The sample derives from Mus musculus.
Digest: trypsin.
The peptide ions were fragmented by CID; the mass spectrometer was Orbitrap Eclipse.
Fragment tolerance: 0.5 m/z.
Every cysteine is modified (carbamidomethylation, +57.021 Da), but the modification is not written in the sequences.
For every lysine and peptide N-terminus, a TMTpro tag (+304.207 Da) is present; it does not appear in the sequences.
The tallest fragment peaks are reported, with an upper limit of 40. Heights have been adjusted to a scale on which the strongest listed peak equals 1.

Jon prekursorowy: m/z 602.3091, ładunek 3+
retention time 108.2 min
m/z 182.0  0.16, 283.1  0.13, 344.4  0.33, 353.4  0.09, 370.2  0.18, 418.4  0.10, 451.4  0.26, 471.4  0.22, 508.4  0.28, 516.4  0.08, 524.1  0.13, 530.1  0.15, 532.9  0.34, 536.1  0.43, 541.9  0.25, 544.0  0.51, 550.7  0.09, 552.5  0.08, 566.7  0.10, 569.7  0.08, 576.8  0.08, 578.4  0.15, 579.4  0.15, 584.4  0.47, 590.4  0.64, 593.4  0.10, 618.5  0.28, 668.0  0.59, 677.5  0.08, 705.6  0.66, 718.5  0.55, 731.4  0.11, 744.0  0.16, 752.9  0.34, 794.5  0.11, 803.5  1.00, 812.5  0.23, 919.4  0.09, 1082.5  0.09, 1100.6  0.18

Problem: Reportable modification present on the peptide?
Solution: None to report.

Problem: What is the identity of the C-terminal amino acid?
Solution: Tyrosine [Y].

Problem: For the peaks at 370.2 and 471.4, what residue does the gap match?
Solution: The separation is 101.2, consistent with threonine (T) at residue mass 101.0.

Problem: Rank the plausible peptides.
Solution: LVTSPCCIVTSTY
How sure: very strong, 99%

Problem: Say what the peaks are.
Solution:
y2: 283.1
y3: 370.2
y4: 471.4
y9: 1100.6
b1: 418.4
b3: 618.5
b4: 705.6
b4++: 353.4
b9++: 668.0
b10++: 718.5
b12++: 812.5
y9-H2O: 1082.5
b11-H2O++: 752.9
b12-H2O++: 803.5
a3: 590.4

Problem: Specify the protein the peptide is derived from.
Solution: Heat shock protein HSP 90-alpha (Hsp90aa1, P07901), residues 593 to 605.

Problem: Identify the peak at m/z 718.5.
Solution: m/z 718.5 is identified as b10++, representing the first 10 residues (LVTSPCCIVT), charge 2+.